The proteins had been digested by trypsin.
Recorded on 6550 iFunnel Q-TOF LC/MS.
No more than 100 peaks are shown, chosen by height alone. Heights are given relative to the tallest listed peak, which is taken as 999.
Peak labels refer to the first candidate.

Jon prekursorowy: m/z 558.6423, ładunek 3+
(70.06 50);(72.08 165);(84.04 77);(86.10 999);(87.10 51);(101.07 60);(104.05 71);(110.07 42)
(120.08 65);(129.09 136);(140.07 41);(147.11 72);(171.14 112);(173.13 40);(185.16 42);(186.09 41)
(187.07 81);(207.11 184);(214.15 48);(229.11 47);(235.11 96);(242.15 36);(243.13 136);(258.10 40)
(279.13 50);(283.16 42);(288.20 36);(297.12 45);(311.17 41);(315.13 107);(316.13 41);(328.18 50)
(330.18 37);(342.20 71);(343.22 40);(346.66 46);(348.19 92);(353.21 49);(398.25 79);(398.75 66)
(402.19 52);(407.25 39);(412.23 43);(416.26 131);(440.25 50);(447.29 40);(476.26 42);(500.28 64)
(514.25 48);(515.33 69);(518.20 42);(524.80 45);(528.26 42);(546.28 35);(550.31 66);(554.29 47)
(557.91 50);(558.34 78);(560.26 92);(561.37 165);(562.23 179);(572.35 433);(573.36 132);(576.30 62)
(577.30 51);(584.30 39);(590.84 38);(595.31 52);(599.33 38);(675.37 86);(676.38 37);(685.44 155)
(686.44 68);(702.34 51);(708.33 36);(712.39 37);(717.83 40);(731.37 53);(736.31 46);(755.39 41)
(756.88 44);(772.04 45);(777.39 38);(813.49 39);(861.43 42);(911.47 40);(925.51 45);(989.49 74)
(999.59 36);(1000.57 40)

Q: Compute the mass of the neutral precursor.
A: The m/z less the proton mass (1.00728), all multiplied by 3, is 1672.905 Da.

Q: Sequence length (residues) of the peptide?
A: 15 residues in total.

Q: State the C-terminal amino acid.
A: The residue is arginine (R).

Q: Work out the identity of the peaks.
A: y2 = 288.20 | y3 = 416.26 | y4 = 515.33 | y5 = 572.35 | y6 = 685.44 | y6++ = 343.22 | y7 = 813.49 | y7++ = 407.25 | y9++ = 500.28 | b2 = 235.11 | b3 = 348.19 | b5 = 576.30 | b6 = 675.37 | b8 = 861.43 | b9 = 989.49 | y3-H2O = 398.25 | y8-NH3 = 925.51 | y11-NH3++ = 590.84 | b3-H2O = 330.18 | a2 = 207.11 | int(GE) = 187.07 | int(IE) = 243.13 | int(GEQ-H2O) = 297.12 | int(GEQ) = 315.13 | int(EVV) = 328.18 | int(IEV) = 342.20 | imm. V = 72.08 | imm. E-H2O = 84.04 | imm. L/I = 86.10 | imm. F = 120.08 | imm. L/I isotope = 87.10 | int(GEQ) isotope = 316.13 | y5 isotope = 573.36 | y6 isotope = 686.44

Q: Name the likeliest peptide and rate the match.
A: SFIEVVGEQLGVQLR, 99%